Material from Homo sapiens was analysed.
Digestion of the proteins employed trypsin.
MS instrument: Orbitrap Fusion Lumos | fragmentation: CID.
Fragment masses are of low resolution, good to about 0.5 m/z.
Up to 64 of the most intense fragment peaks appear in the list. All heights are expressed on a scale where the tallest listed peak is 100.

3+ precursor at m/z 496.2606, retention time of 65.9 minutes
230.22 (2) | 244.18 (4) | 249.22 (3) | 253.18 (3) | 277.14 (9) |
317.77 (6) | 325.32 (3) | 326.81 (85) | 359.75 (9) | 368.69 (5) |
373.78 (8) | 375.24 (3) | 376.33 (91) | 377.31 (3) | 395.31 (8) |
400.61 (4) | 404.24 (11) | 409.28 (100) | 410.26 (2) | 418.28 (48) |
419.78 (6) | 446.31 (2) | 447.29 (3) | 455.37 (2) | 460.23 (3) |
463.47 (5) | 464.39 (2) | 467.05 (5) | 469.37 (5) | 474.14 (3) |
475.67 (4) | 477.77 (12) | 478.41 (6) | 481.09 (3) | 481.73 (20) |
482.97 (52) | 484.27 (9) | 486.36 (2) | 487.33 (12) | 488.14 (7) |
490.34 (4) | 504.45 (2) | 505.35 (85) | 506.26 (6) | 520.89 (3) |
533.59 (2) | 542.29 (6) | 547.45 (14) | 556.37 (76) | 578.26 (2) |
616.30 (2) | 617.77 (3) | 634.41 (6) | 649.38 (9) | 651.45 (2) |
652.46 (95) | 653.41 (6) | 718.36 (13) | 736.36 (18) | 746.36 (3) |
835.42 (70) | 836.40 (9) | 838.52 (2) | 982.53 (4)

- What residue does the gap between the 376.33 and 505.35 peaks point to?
  A gap of 129.02 fits glutamate (E), residue mass 129.04.

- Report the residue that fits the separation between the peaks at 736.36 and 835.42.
  The gap equals 99.06 and corresponds to valine (V), which has a residue mass of 99.07.

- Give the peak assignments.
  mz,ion
376.33,y1 +K[TMT6plex]
505.35,y2 +E
652.46,y3 +F
326.81,y3^2
838.52,y5 +SV
419.78,y5^2
578.26,b4
649.38,b5 +A
325.32,b5^2
736.36,b6 +S
368.69,b6^2
835.42,b7 +V
418.28,b7^2
982.53,b8 +F
556.37,b9^2 +E
487.33,y2-H2O
634.41,y3-H2O
718.36,b6-H2O
359.75,b6-H2O^2
409.28,b7-H2O^2
482.97,b8-H2O^2
547.45,b9-H2O^2
377.31,y1+i
506.26,y2+i
653.41,y3+i
836.40,b7+i

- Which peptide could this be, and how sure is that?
  RNC[Carbamidomethyl]FASVFEK[TMT6plex] - 99%

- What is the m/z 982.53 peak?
  The ion at m/z 982.53 is b8, corresponding to the first 8 residues (RNCFASVF), charge 1+.

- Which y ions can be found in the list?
  y1, y2, y3 and y5.

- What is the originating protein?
  Actin-related protein 2/3 complex subunit 2 (ARPC2, O15144), residues 118 to 127.